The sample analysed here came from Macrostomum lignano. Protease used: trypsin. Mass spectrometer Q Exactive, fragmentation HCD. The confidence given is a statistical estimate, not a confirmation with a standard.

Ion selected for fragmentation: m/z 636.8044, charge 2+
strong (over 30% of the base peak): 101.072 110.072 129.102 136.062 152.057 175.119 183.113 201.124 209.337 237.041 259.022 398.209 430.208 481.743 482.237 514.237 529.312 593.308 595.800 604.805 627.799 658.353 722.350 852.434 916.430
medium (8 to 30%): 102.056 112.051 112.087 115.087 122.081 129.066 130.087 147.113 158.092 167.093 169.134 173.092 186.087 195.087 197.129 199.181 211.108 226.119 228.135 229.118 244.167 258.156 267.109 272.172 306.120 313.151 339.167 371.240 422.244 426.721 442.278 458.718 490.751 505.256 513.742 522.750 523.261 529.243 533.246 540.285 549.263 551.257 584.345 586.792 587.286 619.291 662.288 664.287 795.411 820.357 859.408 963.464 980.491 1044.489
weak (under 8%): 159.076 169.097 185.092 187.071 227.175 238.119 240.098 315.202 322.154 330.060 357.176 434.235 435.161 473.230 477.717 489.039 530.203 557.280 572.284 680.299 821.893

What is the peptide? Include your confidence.
EVQGHESALM[Oxidation]R
Match probability: 0.99
Also possible: none found

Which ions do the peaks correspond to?
101.072,imm. Q
102.056,a(1)
110.072,imm. H
112.087,imm. R-NH3
158.092,y(1)-NH3
175.119,y(1)
201.124,a(2)
211.108,b(2)-H2O
229.118,b(2)
258.156,y(2)-CH4SO
322.154,y(2)
339.167,b(3)-H2O
357.176,b(3)
371.240,y(3)-CH4SO
398.209,y(7)-CH4SO^2+
426.721,y(8)-CH4SO^2+
430.208,y(7)^2+
442.278,y(4)-CH4SO
458.718,y(8)^2+
490.751,y(9)-CH4SO^2+
513.742,y(9)-H2O^2+
514.237,y(9)-NH3^2+
522.750,y(9)^2+
523.261,a(5)
529.312,y(5)-CH4SO
533.246,b(5)-H2O
540.285,y(10)-CH4SO^2+
551.257,b(5)
572.284,y(10)^2+
593.308,y(5)
604.805,precursor-CH4SO^2+
627.799,precursor-H2O^2+
658.353,y(6)-CH4SO
662.288,b(6)-H2O
680.299,b(6)
722.350,y(6)
795.411,y(7)-CH4SO
820.357,b(8)-H2O
852.434,y(8)-CH4SO
859.408,y(7)
916.430,y(8)
980.491,y(9)-CH4SO
1044.489,y(9)

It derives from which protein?
Gelsolin (A0A1I8GIF7), residues 126 to 136 (shared; other genes: 4).

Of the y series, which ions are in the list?
y1, y2, y5, y6, y7, y8, y9 and y10.